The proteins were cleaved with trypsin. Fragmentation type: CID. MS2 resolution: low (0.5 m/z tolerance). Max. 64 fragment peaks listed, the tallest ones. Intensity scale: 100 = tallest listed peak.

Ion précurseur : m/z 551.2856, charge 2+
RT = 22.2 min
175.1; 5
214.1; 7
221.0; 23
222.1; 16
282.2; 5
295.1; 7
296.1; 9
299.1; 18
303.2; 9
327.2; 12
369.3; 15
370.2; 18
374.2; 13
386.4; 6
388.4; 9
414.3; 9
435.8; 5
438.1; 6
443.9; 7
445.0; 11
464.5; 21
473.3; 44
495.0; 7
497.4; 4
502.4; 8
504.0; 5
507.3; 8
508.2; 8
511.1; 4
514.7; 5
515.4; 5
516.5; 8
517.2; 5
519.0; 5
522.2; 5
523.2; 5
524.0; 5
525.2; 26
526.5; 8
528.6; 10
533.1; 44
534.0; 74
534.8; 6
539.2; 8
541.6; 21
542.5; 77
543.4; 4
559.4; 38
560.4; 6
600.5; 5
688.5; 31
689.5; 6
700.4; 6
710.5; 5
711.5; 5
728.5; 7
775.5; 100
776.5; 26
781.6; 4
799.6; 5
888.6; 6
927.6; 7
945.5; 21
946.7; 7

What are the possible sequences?
1. GVGLSEGQAQR | 99%

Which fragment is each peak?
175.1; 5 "y1"
214.1; 7 "b3"
221.0; 23 "?"
222.1; 16 "?"
282.2; 5 "?"
295.1; 7 "?"
296.1; 9 "?"
299.1; 18 "?"
303.2; 9 "y2"
327.2; 12 "b4"
369.3; 15 "?"
370.2; 18 "?"
374.2; 13 "y3"
386.4; 6 "?"
388.4; 9 "y7 2+"
414.3; 9 "b5"
435.8; 5 "?"
438.1; 6 "?"
443.9; 7 "?"
445.0; 11 "y8 2+"
464.5; 21 "?"
473.3; 44 "y9 2+"
495.0; 7 "?"
497.4; 4 "?"
502.4; 8 "y4"
504.0; 5 "?"
507.3; 8 "?"
508.2; 8 "?"
511.1; 4 "?"
514.7; 5 "?"
515.4; 5 "?"
516.5; 8 "?"
517.2; 5 "?"
519.0; 5 "?"
522.2; 5 "?"
523.2; 5 "?"
524.0; 5 "?"
525.2; 26 "?"
526.5; 8 "?"
528.6; 10 "?"
533.1; 44 "?"
534.0; 74 "?"
534.8; 6 "?"
539.2; 8 "?"
541.6; 21 "?"
542.5; 77 "precursor-H2O 2+"
543.4; 4 "?"
559.4; 38 "y5"
560.4; 6 "y5 13C"
600.5; 5 "?"
688.5; 31 "y6"
689.5; 6 "y6 13C"
700.4; 6 "a8"
710.5; 5 "b8-H2O"
711.5; 5 "?"
728.5; 7 "b8"
775.5; 100 "y7"
776.5; 26 "y7 13C"
781.6; 4 "?"
799.6; 5 "b9"
888.6; 6 "y8"
927.6; 7 "?"
945.5; 21 "y9"
946.7; 7 "y9 13C"